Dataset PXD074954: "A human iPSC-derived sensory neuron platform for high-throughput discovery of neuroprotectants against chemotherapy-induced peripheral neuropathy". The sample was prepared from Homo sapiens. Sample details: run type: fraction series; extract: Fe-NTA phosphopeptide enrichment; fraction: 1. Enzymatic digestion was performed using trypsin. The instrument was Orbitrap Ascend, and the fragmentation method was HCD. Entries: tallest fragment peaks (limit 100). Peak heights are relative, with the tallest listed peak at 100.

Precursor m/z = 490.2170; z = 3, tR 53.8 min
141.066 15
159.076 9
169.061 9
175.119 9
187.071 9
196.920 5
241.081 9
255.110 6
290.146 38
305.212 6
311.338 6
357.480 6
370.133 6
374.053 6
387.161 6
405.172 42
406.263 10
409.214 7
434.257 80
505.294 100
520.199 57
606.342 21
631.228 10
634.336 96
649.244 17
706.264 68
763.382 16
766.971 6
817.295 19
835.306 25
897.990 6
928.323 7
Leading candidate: (+304.21)-EAEEGEDDRD
Assignment confidence: 0.99
Modifications: a TMTpro tag on the N-terminus
Calculated mass: 1467.6286 Da
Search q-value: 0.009
Precursor neutral mass: 1467.629 Da
Explained peaks: 159.076 [int. EG-CO], 169.061 [int. EG-H2O], 187.071 [int. EG], 290.146 [y(2)], 305.212 [whole tag], 387.161 [y(3)-H2O], 405.172 [y(3)], 406.263 [a(1)], 434.257 [b(1)], 505.294 [b(2)], 520.199 [y(4)], 606.342 [a(3)], 631.228 [y(5)-H2O], 634.336 [b(3)], 649.244 [y(5)], 706.264 [y(6)], 763.382 [b(4)], 817.295 [y(7)-H2O], 835.306 [y(7)]